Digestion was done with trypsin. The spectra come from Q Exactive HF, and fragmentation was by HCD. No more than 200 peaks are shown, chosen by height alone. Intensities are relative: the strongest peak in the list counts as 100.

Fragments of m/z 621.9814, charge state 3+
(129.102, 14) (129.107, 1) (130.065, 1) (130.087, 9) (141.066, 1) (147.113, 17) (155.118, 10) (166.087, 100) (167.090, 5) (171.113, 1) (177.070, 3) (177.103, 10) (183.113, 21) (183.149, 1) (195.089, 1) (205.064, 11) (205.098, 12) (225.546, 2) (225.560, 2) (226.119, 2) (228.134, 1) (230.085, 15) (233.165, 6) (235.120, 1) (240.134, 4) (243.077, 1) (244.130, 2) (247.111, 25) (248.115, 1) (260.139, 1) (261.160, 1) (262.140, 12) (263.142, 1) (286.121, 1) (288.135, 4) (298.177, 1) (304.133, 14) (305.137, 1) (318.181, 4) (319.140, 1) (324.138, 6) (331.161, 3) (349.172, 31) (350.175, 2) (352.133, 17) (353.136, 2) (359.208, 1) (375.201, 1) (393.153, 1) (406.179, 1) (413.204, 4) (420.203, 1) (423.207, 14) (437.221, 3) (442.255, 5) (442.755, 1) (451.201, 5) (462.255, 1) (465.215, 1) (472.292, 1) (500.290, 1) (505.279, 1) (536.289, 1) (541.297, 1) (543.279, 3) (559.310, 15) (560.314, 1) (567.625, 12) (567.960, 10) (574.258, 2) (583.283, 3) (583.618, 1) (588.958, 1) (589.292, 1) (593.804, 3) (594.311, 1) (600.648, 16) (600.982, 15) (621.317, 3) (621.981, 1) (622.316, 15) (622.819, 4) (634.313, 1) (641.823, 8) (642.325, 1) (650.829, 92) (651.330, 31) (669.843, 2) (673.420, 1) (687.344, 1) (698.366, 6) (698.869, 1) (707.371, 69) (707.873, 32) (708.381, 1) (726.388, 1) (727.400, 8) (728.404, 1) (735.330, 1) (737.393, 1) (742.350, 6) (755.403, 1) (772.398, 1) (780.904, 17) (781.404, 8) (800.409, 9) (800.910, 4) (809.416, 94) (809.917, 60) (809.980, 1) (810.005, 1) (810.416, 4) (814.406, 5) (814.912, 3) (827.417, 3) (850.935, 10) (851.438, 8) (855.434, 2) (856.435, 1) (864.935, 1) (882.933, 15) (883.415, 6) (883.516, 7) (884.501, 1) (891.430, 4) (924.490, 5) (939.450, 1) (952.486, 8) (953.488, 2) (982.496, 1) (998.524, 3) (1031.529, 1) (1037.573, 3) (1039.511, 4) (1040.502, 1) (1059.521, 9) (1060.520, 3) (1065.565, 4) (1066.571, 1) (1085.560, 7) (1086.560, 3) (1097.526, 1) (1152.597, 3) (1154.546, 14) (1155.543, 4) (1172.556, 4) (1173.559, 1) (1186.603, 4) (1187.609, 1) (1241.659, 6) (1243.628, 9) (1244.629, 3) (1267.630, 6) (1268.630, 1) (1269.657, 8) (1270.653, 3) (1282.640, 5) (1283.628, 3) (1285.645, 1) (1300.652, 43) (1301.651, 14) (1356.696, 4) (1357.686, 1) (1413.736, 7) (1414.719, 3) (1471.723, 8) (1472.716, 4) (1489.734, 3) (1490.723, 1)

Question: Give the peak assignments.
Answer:
y1 +K 147.113
y2 +D 262.140
y3 +S 349.172
y4 +I 462.255
y5 +P 559.310
y7 +PA 727.400
y8++ +R 442.255
y9 +D 998.524
y10 +S 1085.560
y10++ 543.279
y11 +T 1186.603
y11++ 593.804
y12 +G 1243.628
y13 +G 1300.652
y13++ 650.829
y14 +I 1413.736
y14++ 707.371
y15++ +F 780.904
y16++ +G 809.416
y17++ +M[+15.9949] 882.933
y17+++ 588.958
b2 +VM[+15.9949] 247.111
b3 +G 304.133
b4 +F 451.201
y1-H2O 129.102
y1-NH3 130.087
y2-H2O 244.130
y3-H2O 331.161
y3-H2O++ 166.087
y5-H2O 541.297
y13-H2O 1282.640
y13-NH3 1283.628
y13-H2O++ 641.823
y14-H2O++ 698.366
y15-NH3++ 772.398
y16-H2O++ 800.409
y17-CH4SO++ 850.935
b2-CH4SO 183.113
b3-CH4SO 240.134
b3-H2O 286.121
b5-CH4SO 500.290
a4 423.207
parent-CH4SO+++ 600.648
parent+++ 621.981
int(IG) 171.113
int(M[+15.9949]G-CO) 177.070
int(GF-CO) 177.103
int(M[+15.9949]G) 205.064
int(GF) 205.098
int(IGG) 228.134
int(FI-CO) 233.165
int(FI) 261.160
int(PIS) 298.177
int(GFI) 318.181
int(M[+15.9949]GF) 352.133
int(GFIG) 375.201
int(PISD) 413.204
int(M[+15.9949]GFI) 465.215
b2 isotope 248.115
y2 isotope 263.142
b3 isotope 305.137
y3 isotope 350.175
int(M[+15.9949]GF) isotope 353.136
y8++ isotope 442.755
y5 isotope 560.314
y17+++ isotope 589.292
y11++ isotope 594.311
parent-CH4SO+++ isotope 600.982
y13-H2O++ isotope 642.325
y13++ isotope 651.330
y14-H2O++ isotope 698.869
y14++ isotope 707.873
y7 isotope 728.404
y15++ isotope 781.404
y16-H2O++ isotope 800.910
y16++ isotope 809.917
y16++ 2nd isotope 810.416
y17-CH4SO++ isotope 851.438
y10 isotope 1086.560
y11 isotope 1187.609
y12 isotope 1244.629
y13 isotope 1301.651

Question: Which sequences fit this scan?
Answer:
- VM[+15.9949]GFIGGTSDRPAPISDK, almost certain